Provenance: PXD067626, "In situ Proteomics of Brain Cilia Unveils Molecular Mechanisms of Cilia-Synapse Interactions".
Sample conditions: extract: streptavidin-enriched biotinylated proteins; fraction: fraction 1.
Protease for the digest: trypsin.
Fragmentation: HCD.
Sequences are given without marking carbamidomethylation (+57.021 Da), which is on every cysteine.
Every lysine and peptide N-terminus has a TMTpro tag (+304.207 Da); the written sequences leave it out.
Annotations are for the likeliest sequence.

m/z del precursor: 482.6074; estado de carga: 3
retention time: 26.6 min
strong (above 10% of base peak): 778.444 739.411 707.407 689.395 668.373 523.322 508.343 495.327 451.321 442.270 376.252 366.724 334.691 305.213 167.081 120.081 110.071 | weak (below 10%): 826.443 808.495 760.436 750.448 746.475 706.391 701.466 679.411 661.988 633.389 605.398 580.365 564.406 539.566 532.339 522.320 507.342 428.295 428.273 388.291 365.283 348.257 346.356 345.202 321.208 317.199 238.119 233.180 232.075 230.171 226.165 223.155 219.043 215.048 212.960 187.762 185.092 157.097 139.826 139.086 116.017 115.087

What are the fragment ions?
ion	m/z
y1 +K	451.321
y1(2+)	226.165
y2 +G	508.343
y3 +C	668.373
y3(2+)	334.691
y4 +A	739.411
y5 +S	826.443
b1 +A	376.252
b2 +F	523.322
b4 +PS	707.407
b5 +A	778.444
b4-H2O	689.395
b5-H2O	760.436
a1	348.257
a2	495.327
a4	679.411
a5	750.448
internal PS-CO	157.097
internal PS-H2O	167.081
internal PS	185.092
internal AC	232.075
F immonium	120.081
cleaved tag	305.213

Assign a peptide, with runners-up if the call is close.
AFPSACGK [0.99]

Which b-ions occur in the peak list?
b1, b2, b4 and b5.

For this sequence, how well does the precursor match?
Calculated m/z 482.6071 implies an error of +0.7 ppm.

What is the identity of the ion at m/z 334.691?
The signal at m/z 334.691 corresponds to y3(2+), namely the last 3 residues (CGK), charge 2+.